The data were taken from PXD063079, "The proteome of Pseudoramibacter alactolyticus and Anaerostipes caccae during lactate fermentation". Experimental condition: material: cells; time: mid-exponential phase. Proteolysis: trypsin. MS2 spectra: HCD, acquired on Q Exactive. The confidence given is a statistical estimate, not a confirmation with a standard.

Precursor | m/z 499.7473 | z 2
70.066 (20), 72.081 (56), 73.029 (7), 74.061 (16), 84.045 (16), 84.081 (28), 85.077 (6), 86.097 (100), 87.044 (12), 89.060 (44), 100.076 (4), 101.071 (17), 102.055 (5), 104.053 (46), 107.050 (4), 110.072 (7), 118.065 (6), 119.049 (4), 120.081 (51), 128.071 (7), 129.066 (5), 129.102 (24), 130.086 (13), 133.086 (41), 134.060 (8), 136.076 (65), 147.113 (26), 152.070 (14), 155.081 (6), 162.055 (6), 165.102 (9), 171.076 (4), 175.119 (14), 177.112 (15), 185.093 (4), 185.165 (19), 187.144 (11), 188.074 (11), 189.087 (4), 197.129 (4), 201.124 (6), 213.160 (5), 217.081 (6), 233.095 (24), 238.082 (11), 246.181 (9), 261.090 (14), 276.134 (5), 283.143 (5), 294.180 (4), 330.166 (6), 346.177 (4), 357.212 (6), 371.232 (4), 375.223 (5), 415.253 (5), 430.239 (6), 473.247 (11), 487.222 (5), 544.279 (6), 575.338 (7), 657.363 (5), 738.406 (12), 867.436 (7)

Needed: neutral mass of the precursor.
Computed: 997.480 Da. Method: (m/z − 1.00728) × 2.

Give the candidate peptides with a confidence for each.
MEYSIEVK [very strong]

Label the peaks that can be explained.
- L/I immonium, 86.097
- Y immonium, 136.076
- V immonium, 72.081
- M immonium, 104.053
- K-NH3 immonium, 84.081
- y1, 147.113
- y1-H2O, 129.102
- a2, 233.095
- E-H2O immonium, 84.045
- b2, 261.090
- y1-NH3, 130.086
- y6, 738.406
- y2, 246.181
- y5, 575.338
- y7, 867.436
- y3-H2O, 357.212
- internal-SIE, 330.166
- internal-SI, 201.124
- E immonium, 102.055
- y3, 375.223